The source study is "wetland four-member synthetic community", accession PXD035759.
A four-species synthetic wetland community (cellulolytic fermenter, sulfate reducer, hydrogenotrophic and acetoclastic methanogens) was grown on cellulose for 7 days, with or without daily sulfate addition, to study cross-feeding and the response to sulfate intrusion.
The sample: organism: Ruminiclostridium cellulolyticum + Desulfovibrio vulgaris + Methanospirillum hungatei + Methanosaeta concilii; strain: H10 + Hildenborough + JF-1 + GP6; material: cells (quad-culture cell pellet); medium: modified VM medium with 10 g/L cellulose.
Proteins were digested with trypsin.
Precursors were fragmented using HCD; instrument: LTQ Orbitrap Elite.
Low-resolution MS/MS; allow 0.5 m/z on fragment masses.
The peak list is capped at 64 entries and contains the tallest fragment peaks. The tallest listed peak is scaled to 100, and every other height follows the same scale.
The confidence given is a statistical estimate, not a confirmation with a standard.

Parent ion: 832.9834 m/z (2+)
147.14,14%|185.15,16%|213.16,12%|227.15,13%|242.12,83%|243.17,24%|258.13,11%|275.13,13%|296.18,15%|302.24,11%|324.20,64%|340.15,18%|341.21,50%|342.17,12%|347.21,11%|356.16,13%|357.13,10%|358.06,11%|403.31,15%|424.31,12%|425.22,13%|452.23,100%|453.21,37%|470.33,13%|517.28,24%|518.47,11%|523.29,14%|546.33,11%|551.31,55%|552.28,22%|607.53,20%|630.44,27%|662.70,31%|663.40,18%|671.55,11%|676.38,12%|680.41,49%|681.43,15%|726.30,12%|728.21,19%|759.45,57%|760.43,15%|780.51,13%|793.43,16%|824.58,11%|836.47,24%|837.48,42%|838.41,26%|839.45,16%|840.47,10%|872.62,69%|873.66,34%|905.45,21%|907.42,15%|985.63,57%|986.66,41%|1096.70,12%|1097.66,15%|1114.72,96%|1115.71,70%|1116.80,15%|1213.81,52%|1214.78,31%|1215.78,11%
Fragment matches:
b4	452.23
y9	1114.72
y9 M+1	1115.71
y7	872.62
b3	324.20
y8	985.63
y6	759.45
b5	551.31
y10	1213.81
b6	680.41
y8 M+1	986.66
b4 M+1	453.21
y7 M+1	873.66
y10 M+1	1214.78
y5	630.44
y4	517.28
b5 M+1	552.28
y10++	607.53
y12++	728.21
b6-NH3	663.40
b7	793.43
y3	403.31
y6 M+1	760.43
y9-NH3	1097.66
a3	296.18
b6 M+1	681.43
a5	523.29
y1	147.14
y2	275.13
y9-H2O	1096.70
a4	424.31
y2-NH3	258.13
y11++	671.55
Peptide call: [Gln->pyro-Glu]-QVLQVEIIELNKQK
Estimated probability: 99%
Alternatives: nothing close
Molecular formula: C75H129N19O23
Backbone bonds with an ion: 12 of 13
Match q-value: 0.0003
Organism: Ruminiclostridium cellulolyticum
Neutral mass: 1663.952 Da